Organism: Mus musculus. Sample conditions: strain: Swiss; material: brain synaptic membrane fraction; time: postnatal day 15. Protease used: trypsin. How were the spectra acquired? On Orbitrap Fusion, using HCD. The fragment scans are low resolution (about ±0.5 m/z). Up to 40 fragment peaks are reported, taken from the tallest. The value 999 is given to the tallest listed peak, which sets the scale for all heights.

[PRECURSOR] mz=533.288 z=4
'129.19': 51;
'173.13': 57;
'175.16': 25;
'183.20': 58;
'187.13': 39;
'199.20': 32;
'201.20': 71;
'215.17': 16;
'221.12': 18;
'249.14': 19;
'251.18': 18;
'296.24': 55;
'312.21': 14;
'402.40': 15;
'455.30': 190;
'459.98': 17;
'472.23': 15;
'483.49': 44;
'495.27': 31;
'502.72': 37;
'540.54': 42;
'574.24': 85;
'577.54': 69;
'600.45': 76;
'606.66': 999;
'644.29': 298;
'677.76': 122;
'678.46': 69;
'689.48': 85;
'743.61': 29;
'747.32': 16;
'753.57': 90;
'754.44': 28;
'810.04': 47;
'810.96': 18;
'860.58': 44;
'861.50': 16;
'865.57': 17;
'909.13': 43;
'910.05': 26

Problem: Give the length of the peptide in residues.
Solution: 20 residues in total.

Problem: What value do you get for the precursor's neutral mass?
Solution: Evaluating 4 × (m/z − 1.00728) gives 2129.123 Da.

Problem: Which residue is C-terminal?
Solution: Residue: arginine (R).

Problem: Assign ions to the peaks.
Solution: y1 175.16 | y13²⁺ 689.48 | y15²⁺ 810.04 | y15³⁺ 540.54 | y16²⁺ 860.58 | y16³⁺ 574.24 | y17²⁺ 909.13 | y18³⁺ 644.29 | y19³⁺ 677.76 | b2 201.20 | b2-H2O 183.20 | b3-H2O 296.24 | a2 173.13 | y17³⁺ or b12²⁺ 606.66 | b7 or y14²⁺ 753.57

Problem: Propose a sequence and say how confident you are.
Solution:
1) VTLPTIKDGSEAYRPGAAQR (prob. 0.99)

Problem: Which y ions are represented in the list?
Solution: y1, y13, y15, y16, y17, y18 and y19.

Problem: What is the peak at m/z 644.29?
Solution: The peak at m/z 644.29 belongs to y18³⁺, i.e. the last 18 residues (LPTIKDGSEAYRPGAAQR), charge 3+.

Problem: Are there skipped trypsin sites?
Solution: Cleavage did not occur after K7; the total is 1.